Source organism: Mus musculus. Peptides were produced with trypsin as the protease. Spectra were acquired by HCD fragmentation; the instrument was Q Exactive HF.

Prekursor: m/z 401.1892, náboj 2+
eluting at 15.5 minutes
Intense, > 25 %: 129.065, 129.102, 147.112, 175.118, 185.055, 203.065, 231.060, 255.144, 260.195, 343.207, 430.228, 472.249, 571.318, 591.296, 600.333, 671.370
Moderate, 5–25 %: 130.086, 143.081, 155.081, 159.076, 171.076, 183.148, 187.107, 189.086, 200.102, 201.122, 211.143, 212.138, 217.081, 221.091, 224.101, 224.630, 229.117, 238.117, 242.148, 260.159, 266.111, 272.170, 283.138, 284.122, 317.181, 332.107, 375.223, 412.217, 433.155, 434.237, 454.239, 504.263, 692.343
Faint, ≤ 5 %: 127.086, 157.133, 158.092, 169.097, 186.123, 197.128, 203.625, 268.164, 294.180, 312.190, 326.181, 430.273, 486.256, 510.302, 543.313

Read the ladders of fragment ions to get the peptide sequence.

With a charge of 2+, the precursor at m/z 401.1892 amounts to 800.364 Da as a neutral molecule.

y-ion ladder, read starting at the C-terminus, from H2O plus a proton (19.018):
y1 175.118: +156.100 = R
y2 272.170: +97.052 = P
y3 343.207: +71.037 = A
y4 472.249: +129.042 = E
y5 571.318: +99.069 = V
Interval from the last y ion to the full peptide (MH+): 230.05 = tentatively D + D

Putting the steps together: [gap 230.05]VEAPR. This is not a full sequence.

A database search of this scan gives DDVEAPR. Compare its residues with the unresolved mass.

230.05 = DD (calculated 230.054)
Calculated mass 800.366 Da; observed 800.364 Da.

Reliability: secure, 99%
Peak identities: 175.118 = y1, 272.170 = y2, 343.207 = y3, 472.249 = y4, 571.318 = y5, 231.060 = b2, 158.092 = y1-NH3, 255.144 = y2-NH3, 326.181 = y3-NH3, 454.239 = y4-H2O, 203.065 = a2